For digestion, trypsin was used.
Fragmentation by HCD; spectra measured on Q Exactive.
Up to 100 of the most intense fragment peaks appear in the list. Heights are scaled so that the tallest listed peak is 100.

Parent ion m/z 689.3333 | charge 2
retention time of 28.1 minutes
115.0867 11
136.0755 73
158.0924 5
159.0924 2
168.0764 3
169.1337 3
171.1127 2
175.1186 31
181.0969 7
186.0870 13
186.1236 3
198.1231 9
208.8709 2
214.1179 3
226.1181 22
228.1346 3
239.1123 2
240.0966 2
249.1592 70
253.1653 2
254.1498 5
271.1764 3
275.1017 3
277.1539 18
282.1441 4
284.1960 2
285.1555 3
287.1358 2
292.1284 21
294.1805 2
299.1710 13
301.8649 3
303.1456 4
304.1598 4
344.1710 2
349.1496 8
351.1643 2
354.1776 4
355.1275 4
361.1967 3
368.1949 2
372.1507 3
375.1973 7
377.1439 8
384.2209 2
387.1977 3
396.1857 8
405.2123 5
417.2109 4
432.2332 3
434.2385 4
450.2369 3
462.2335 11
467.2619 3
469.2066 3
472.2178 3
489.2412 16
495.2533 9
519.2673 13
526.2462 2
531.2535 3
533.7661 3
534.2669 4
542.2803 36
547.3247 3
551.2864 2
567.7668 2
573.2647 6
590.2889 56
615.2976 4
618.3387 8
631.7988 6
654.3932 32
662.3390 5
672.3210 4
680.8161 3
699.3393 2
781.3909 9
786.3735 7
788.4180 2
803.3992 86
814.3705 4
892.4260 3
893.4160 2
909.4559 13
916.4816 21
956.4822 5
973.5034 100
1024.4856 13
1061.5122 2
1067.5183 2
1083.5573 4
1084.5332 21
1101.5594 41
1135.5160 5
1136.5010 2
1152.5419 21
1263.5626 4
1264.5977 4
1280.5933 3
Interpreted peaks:
175.1186,y1
361.1967,y2
432.2332,y3
519.2673,y4
618.3387,y5
781.3909,y6
909.4559,y7
1024.4856,y8
1152.5419,y9
1280.5933,y10
226.1181,b2
354.1776,b3
469.2066,b4
158.0924,y1-NH3
344.1710,y2-NH3
892.4260,y7-NH3
1135.5160,y9-NH3
567.7668,y9-H2O++
1263.5626,y10-NH3
631.7988,y10-H2O++
198.1231,a2
680.8161,precursor-NH3++
372.1507,internal QQD
136.0755,imm(Y)
159.0924,imm(W)
Proposed peptide: PQQDQYVSAWR
Confidence: near certain, 99%
Modifications: none
Formula: C61H88N18O19
Theoretical neutral mass: 1376.6473 Da
Precursor mass error: +3.4 ppm
Share of listed intensity explained: 25%
Backbone bonds with an ion: 10 of 10
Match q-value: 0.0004
Observed mass: 1376.652 Da
Residues the ladder does not order: none